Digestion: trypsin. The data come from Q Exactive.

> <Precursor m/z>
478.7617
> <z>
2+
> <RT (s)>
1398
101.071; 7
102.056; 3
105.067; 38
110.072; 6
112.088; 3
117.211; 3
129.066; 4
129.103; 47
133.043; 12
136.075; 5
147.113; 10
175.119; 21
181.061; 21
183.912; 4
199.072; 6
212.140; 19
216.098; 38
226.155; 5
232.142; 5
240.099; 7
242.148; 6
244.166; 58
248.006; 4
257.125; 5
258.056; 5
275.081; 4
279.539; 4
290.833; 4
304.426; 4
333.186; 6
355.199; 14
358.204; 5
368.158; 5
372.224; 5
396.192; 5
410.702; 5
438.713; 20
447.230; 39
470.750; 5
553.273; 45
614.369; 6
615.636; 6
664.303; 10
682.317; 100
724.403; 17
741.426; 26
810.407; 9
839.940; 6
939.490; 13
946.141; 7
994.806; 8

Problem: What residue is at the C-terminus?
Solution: Lysine, symbol K.

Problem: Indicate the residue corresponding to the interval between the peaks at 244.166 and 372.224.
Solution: It works out to 128.058, which fits glutamine (Q) (residue mass 128.059).

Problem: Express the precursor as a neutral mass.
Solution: It comes to 955.509 Da, via (m/z − 1.00728) × 2.

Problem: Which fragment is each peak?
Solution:
ion	m/z
y1 +K	147.113
y2 +P	244.166
y3 +Q	372.224
y6 +QQL	741.426
b2 +SQ	216.098
b7	810.407
y1-H2O	129.103
y2-H2O	226.155
y3-NH3	355.199
y6-NH3	724.403
b2-NH3	199.072
immonium Q	101.071

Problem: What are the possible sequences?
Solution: SQQQLQPK (90%)

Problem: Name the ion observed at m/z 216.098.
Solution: m/z 216.098 = b2; the first 2 residues (SQ), charge 1+.

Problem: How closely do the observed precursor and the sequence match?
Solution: Error in ppm: +0.2 (calculated m/z 478.7616).

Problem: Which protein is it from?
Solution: Trehalase (Trehl, A1ZAE9), residues 648 to 655 (other genes whose proteins hold it: 1).

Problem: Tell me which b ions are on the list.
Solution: b2 and b7.